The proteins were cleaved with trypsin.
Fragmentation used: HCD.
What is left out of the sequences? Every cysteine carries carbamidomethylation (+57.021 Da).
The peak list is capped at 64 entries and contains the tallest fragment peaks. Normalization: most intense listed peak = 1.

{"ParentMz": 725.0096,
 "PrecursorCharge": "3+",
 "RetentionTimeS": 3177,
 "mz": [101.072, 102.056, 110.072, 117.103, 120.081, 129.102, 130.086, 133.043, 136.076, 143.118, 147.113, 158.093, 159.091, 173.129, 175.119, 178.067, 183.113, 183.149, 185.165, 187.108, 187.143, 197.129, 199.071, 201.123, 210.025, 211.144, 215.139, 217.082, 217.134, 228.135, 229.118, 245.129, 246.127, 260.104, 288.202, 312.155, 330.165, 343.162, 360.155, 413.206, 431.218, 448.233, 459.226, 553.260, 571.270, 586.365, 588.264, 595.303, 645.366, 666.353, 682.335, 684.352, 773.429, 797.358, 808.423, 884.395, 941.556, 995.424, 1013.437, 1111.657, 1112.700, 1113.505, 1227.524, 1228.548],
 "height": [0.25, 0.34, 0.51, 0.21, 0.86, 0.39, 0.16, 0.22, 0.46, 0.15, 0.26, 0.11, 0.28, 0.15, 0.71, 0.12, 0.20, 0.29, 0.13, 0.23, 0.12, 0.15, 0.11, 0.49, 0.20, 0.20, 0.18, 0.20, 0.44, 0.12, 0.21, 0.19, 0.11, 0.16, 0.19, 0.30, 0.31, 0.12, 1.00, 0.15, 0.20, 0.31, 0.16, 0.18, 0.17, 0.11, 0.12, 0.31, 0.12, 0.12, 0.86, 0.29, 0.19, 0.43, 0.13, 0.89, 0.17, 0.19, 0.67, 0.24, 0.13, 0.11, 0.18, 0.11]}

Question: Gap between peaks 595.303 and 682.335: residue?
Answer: Here the gap is 87.032, a match for serine (S) with its residue mass of 87.032.

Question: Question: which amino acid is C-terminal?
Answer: It is arginine (R).

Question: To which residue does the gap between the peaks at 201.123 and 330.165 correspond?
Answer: A residue mass of 129.043, that of glutamate (E), matches the observed gap of 129.042.

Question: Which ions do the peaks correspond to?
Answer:
* 102.056 = imm(E)
* 120.081 = imm(F)
* 133.043 = imm(C(cam))
* 158.093 = y1-NH3
* 173.129 = a2
* 175.119 = y1
* 183.113 = b2-H2O
* 187.143 = int(LT-CO)
* 197.129 = int(LT-H2O)
* 199.071 = int(SE-H2O)
* 201.123 = b2
* 215.139 = int(LT)
* 217.082 = int(SE)
* 217.134 = int(PF-CO)
* 229.118 = int(VE)
* 245.129 = int(PF)
* 288.202 = y2
* 312.155 = b3-H2O
* 330.165 = b3
* 360.155 = int(PFD)
* 448.233 = y3
* 459.226 = int(PFDV)
* 588.264 = int(PFDVE)
* 595.303 = y4
* 682.335 = y5
* 684.352 = b7-H2O
* 797.358 = y6
* 884.395 = y7
* 995.424 = y8-H2O
* 1013.437 = y8
* 1227.524 = y10

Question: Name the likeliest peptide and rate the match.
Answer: ISELTGTPFDVESDSFCLR
ID confidence: confident